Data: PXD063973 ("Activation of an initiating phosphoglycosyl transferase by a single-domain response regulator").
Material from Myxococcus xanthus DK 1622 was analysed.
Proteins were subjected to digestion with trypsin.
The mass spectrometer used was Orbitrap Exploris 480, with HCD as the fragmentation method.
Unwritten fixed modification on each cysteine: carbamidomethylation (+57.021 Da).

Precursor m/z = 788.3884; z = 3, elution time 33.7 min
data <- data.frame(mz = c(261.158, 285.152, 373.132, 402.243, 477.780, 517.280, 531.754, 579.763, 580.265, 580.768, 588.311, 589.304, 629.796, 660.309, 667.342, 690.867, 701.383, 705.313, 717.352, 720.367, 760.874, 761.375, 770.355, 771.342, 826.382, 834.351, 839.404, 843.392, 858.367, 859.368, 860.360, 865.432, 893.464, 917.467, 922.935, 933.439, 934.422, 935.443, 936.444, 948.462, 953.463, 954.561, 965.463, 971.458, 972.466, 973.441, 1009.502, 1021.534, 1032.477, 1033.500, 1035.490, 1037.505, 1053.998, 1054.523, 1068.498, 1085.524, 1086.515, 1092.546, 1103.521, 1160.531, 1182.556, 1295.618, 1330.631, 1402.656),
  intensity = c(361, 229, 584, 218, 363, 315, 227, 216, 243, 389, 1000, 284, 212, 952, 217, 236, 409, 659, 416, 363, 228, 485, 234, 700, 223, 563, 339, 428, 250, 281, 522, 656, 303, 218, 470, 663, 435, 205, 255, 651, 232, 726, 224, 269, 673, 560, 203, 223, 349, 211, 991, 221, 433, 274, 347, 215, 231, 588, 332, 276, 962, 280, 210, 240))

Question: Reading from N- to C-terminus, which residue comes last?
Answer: Arginine [R].

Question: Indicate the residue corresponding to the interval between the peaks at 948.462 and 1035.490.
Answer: For a gap of 87.028, the match is serine (S), with residue mass 87.032.

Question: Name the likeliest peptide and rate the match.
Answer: NIGMVAQEPQLFSCSIADNIR (confident)

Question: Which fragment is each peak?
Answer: y5 588.311; y9 1035.490; y10 1182.556; y8 948.462; b8 843.392; y6 701.383; b10 1068.498; y4 517.280; y11 1295.618; b3 285.152; y13++ 760.874; y17-H2O++ 965.463; b8-NH3 826.382; y3 402.243

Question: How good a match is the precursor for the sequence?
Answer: Theory gives m/z 788.3876; the error is then +1.0 ppm.